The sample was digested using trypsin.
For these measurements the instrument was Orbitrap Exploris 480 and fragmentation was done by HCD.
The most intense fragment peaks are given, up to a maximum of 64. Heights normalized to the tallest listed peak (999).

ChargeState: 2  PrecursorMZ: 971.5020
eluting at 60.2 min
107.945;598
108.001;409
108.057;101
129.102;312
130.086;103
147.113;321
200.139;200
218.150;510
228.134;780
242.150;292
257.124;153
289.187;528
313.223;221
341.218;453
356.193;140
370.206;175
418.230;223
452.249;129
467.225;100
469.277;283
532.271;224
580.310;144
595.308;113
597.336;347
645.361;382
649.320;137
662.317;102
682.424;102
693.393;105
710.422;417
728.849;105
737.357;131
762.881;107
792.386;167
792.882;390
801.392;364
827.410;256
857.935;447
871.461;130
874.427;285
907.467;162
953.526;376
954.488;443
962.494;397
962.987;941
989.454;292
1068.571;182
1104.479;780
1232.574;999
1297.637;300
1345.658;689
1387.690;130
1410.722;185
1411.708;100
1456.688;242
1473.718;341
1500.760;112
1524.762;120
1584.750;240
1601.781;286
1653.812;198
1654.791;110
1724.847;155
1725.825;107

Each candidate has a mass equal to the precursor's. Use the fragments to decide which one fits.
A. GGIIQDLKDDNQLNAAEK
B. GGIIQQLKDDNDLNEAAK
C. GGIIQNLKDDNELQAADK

The answer is B.

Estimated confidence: almost certain
Ions assigned: y1-H2O+ 129.102; y1-NH3+ 130.086; y1+ 147.113; a3+ 200.139; y2+ 218.150; b3+ 228.134; internal IQ 242.150; internal QQ 257.124; y3+ 289.187; a4+ 313.223; b4+ 341.218; internal IQQ 370.206; y4+ 418.230; b5-NH3+ 452.249; b5+ 469.277; y5+ 532.271; b6-NH3+ 580.310; b6+ 597.336; y6+ 645.361; b12++ 649.320; a7+ 682.424; b7-NH3+ 693.393; b7+ 710.422; y13-NH3++ 728.849; y13++ 737.357; b14++ 762.881; y14-H2O++ 792.386; y14-NH3++ 792.882; y14++ 801.392; b15++ 827.410; y15++ 857.935; y8+ 874.427; p-H2O++ 962.494; p-NH3++ 962.987; y9+ 989.454; b10+ 1068.571; y10+ 1104.479; y11+ 1232.574; b12+ 1297.637; y12+ 1345.658; b13+ 1410.722; y13-NH3+ 1456.688; y13+ 1473.718; b14+ 1524.762; y14-NH3+ 1584.750; y14+ 1601.781; b15+ 1653.812; b16+ 1724.847